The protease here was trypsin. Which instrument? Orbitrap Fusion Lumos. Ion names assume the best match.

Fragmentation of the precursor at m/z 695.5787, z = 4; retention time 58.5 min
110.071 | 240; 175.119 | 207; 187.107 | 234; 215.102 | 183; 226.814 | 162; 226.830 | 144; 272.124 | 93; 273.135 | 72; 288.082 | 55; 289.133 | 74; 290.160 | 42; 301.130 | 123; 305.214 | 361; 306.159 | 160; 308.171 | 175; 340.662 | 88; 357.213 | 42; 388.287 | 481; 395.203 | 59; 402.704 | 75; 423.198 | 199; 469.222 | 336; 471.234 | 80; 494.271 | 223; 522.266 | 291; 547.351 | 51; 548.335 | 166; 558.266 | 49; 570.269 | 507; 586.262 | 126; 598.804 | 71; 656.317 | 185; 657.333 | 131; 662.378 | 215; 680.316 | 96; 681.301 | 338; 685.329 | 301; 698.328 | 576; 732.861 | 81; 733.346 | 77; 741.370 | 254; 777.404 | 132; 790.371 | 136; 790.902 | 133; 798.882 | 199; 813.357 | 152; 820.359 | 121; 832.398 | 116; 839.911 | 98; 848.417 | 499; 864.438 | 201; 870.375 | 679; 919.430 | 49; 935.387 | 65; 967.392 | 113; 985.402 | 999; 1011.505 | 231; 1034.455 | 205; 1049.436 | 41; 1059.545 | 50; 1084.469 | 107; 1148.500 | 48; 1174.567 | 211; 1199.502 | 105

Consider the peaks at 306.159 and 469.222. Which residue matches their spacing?
The distance between the peaks is 163.063, which fits the residue mass of tyrosine (Y), 163.063.

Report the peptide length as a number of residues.
Its length is 21 residues.

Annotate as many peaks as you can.
175.119: y1
306.159: y2
469.222: y3
570.269: y4
698.328: y5
813.357: y6
870.375: y7
985.402: y8
1084.469: y9
1199.502: y10
215.102: b2
272.124: b3
522.266: b5
685.329: b6
832.398: b7
919.430: b8
1034.455: b9
1148.500: b10
790.902: b11^2+
848.417: b12^2+
656.317: b15^3+
289.133: y2-NH3
680.316: y5-H2O
681.301: y5-NH3
340.662: y5-H2O^2+
967.392: y8-H2O
839.911: b12-NH3^2+
187.107: a2
494.271: a5
657.333: a6
273.135: internal HY-CO
288.082: internal DGD
301.130: internal HY
308.171: internal GLH
423.198: internal DGLH
471.234: internal GLHY
547.351: internal NK[TMTpro]
548.335: internal K[TMTpro]D
662.378: internal DNK[TMTpro]
777.404: internal DNK[TMTpro]D
110.071: immonium H
305.214: tag ion

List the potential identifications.
VDGLHYFSDNK[TMTpro]DVDGDQTYMR
P(correct): 99%

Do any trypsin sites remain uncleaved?
1, C-terminal to K11.

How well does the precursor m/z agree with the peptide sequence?
The mass error is -0.8 ppm, as the calculated m/z is 695.5793.

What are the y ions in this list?
y1, y2, y3, y4, y5, y6, y7, y8, y9 and y10.